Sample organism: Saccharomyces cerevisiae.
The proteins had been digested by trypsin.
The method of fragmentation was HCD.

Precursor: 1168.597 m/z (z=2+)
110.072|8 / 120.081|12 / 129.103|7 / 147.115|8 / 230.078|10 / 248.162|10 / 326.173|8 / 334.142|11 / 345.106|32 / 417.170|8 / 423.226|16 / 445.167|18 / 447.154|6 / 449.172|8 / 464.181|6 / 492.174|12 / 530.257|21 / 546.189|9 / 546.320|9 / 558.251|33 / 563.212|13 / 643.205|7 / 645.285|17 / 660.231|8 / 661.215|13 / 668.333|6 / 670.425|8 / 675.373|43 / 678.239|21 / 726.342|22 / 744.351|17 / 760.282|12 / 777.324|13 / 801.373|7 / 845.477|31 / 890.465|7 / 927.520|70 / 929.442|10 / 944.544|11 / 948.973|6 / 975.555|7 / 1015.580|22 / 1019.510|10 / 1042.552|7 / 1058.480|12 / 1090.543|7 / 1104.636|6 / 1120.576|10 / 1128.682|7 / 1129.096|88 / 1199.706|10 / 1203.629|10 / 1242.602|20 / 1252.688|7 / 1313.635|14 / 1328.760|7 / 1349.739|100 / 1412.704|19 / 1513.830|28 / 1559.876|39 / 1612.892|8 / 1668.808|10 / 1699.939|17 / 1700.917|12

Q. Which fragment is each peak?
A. 147.115 -> y1, 927.520 -> y8, 1042.552 -> y9, 1252.688 -> y11, 1349.739 -> y12, 675.373 -> y12++, 1559.876 -> y14, 230.078 -> b2, 345.106 -> b3, 492.174 -> b4, 563.212 -> b5, 678.239 -> b6, 129.103 -> y1-H2O, 546.189 -> b5-NH3, 660.231 -> b6-H2O, 661.215 -> b6-NH3, 760.282 -> b7-NH3, 464.181 -> a4, 326.173 -> PID internal, 334.142 -> DFA internal, 423.226 -> PPID internal, 449.172 -> DFAD internal, 668.333 -> PQELEA internal, 120.081 -> Imm-F

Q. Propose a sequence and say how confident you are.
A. {"DNDFADVPIPPIDPQELEALK": 0.99}